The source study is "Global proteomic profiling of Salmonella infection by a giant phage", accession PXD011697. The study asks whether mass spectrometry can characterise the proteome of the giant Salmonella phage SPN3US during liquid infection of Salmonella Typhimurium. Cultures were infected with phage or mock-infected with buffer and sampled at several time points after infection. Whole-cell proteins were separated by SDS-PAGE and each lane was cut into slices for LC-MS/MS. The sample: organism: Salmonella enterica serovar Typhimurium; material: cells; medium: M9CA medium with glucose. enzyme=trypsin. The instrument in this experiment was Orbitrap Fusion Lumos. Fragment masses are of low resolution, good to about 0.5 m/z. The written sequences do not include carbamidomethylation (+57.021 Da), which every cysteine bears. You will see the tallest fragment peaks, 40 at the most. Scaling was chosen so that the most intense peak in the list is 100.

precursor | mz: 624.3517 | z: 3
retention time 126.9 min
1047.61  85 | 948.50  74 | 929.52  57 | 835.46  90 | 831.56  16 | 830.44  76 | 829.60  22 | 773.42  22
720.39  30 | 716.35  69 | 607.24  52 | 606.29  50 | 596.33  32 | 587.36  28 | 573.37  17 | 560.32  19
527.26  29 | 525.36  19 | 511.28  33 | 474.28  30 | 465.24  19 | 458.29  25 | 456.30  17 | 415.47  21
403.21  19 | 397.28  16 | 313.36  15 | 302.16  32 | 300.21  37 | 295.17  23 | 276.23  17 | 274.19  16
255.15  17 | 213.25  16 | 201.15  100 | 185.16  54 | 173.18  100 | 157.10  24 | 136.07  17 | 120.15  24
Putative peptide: [+26.0157]-FQTAIELIVGFVHGSVK 90%
Modifications: an acetaldehyde adduct on the N-terminus | Theoretical neutral mass: 1870.0353 Da | Share of listed intensity explained: 33% | Backbone bonds with an ion: 9 of 16 | Observed mass: 1870.033 Da | Order not fixed by the main ion series: F1-Q2, F11-V12, H13-K17
What each peak is: 120.15 immonium F | 274.19 a2 | 302.16 b2 | 403.21 b3 | 415.47 b7++ or y8++ | 456.30 b4-H2O or y9-H2O++ | 465.24 y9++ | 474.28 b4 | 527.26 y5 | 587.36 b5 | 716.35 b6 | 773.42 y7 | 830.44 y8 | 831.56 y8 isotope | 929.52 y9